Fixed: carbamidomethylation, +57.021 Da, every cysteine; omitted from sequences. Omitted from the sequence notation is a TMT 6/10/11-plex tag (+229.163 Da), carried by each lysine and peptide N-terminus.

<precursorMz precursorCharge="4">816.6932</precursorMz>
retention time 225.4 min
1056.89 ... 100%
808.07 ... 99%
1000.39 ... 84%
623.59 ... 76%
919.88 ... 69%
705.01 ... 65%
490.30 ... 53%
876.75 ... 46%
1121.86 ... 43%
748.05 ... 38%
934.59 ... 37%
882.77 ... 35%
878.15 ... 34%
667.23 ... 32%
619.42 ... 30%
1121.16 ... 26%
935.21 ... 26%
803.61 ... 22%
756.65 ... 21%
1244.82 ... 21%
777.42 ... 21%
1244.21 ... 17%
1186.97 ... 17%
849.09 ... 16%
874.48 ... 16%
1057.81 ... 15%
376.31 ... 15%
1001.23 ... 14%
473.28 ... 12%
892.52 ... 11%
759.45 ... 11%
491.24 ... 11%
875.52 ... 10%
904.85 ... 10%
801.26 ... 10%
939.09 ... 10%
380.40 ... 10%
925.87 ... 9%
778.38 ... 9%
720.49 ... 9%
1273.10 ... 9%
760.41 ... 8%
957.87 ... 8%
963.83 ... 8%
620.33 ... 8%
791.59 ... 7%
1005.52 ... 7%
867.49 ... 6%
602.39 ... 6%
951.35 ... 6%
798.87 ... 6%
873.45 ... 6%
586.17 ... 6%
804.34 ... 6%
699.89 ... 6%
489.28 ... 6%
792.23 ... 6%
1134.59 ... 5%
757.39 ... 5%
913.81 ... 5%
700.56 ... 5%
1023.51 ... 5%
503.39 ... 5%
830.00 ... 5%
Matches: {"LNVVEQEKIDQLMIEMDGTENK": "high"}
Error: +1.2 ppm
Bonds covered: 13 of 21
Observed mass: 3262.744 Da
Assignments:
- 376.31: y1+
- 473.28: y2-NH3+
- 490.30: y2+
- 491.24: y2+ M+1
- 602.39: y3-NH3+
- 619.42: y3+
- 620.33: y3+ M+1
- 699.89: b8++
- 720.49: y4+
- 756.65: b9++
- 759.45: y5-H2O+
- 777.42: y5+
- 778.38: y5+ M+1
- 874.48: y6-H2O+
- 875.52: y6-H2O+ M+1
- 876.75: y13++
- 878.15: b11++
- 892.52: y6+
- 934.59: b12++
- 1000.39: b13++
- 1005.52: y7-H2O+
- 1023.51: y7+
- 1056.89: b14++
- 1121.16: b15++
- 1134.59: y8-H2O+
- 1186.97: b16++
- 1244.21: b17++
- 1273.10: b18++

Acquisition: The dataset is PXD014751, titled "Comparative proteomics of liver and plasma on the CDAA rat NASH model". Derived from Rattus norvegicus. The sample: strain: Han Wistar (RjHan:WI); time: 12 weeks on diet; diet: CDAA and CSAA animals mixed in one TMT plex. enzyme=trypsin. Instrument and fragmentation method: Orbitrap Fusion Lumos, CID. Fragments were measured at unit resolution, so match them within 0.5 m/z.